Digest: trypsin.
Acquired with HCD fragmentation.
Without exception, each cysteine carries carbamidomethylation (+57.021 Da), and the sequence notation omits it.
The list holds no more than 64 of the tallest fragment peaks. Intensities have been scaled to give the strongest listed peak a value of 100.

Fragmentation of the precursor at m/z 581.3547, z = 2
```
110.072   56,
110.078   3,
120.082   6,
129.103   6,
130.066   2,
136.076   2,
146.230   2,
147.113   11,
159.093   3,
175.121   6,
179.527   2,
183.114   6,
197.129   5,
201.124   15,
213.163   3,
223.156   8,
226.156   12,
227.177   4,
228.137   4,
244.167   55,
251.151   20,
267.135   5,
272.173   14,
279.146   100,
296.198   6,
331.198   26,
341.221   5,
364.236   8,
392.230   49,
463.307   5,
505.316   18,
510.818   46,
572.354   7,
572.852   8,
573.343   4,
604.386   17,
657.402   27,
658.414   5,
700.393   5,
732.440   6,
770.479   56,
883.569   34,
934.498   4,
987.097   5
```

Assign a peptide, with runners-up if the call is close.
[Acetyl]-VHLIVQVSPK
Conf.: 99%

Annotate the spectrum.
immonium H = 110.072; y(1)-18 = 129.103; y(1) = 147.113; IV internal = 213.163; y(2)-18 = 226.156; LI internal = 227.177; VQ internal = 228.137; y(2) = 244.167; a(2) = 251.151; b(2) = 279.146; y(3) = 331.198; IVQ internal = 341.221; a(3) = 364.236; b(3) = 392.230; HLIV internal = 463.307; b(4) = 505.316; y(9)(2+) = 510.818; parent-18(2+) = 572.354; parent-18(2+) iso1 = 572.852; b(5) = 604.386; y(6) = 657.402; b(6) = 732.440; y(7) = 770.479; y(8) = 883.569

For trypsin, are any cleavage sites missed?
None present.

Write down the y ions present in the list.
y1, y2, y3, y6, y7, y8 and y9.

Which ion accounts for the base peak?
The signal at m/z 279.146 is annotated b(2): the first 2 residues (VH), charge 1+.